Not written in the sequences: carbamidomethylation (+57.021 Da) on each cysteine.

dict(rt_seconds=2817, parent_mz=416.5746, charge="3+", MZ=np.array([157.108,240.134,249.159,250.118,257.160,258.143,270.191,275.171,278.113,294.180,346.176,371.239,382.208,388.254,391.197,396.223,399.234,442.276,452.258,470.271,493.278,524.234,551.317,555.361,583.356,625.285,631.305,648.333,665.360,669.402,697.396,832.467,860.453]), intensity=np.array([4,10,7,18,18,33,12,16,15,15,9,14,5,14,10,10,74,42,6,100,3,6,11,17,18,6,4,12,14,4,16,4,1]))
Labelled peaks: 250.118 [internal-NY-CO]; 257.160 [y2-H2O]; 258.143 [y2-NH3]; 270.191 [b2]; 275.171 [y2]; 278.113 [internal-NY]; 371.239 [a3]; 382.208 [b3-NH3]; 388.254 [y3]; 391.197 [internal-INY]; 399.234 [b3]; 442.276 [a4]; 452.258 [b4-H2O]; 470.271 [b4]; 551.317 [y4]; 555.361 [a5]; 583.356 [b5]; 648.333 [y5-NH3]; 665.360 [y5]; 669.402 [a6]; 697.396 [b6]; 832.467 [a7]; 860.453 [b7]
Ranking:
* RLEAINYIQK 0.99
PTMs: none
Formula: C56H94N16O16
Precursor mass error: -1.1 ppm
Neutral mass: 1246.702 Da
Stretches of unproven order: R1-L2, Q9-K10

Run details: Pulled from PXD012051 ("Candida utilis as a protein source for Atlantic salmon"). Sample origin: Salmo salar. The protein sample was treated with trypsin for digestion. Analysis was carried out on Q Exactive.